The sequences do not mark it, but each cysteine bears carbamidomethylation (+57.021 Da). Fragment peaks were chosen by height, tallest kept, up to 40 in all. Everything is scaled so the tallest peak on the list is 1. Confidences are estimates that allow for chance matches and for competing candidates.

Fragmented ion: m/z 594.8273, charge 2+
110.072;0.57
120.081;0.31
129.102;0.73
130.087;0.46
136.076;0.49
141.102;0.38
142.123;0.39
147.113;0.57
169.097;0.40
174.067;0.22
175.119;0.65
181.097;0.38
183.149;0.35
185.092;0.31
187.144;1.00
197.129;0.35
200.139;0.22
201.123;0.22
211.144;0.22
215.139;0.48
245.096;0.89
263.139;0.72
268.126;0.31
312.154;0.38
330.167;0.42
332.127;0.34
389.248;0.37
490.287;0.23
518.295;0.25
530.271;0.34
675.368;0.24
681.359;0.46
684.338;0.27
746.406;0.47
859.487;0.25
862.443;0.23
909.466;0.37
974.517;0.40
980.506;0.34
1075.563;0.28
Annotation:
- 129.102: y1-H2O
- 130.087: y1-NH3
- 147.113: y1
- 187.144: a2
- 197.129: b2-H2O
- 215.139: b2
- 312.154: b3-H2O
- 330.167: b3
- 490.287: y4
- 675.368: y6
- 681.359: b7-H2O
- 746.406: y7
- 859.487: y8
- 974.517: y9
- 1075.563: y10
Best hit: ITDLANATIEK
Estimated probability: 99%
Chemical formula: C51H89N13O19
Error: +0.2 ppm
Intensity explained: 41%
Bond coverage: 7 of 10
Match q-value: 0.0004
Observed mass: 1187.640 Da

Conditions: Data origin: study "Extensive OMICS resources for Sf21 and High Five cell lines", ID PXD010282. The study's record names Spodoptera frugiperda and Trichoplusia ni. Sample details: strain: Sf21; material: cells; extract: tryptic peptides, high pH reversed-phase prefractionated; method: MaxQuant Andromeda peak list, HCD FTMS. Protease used: trypsin. Where isotope peaks gave a fragment's charge, it was converted to its singly charged m/z.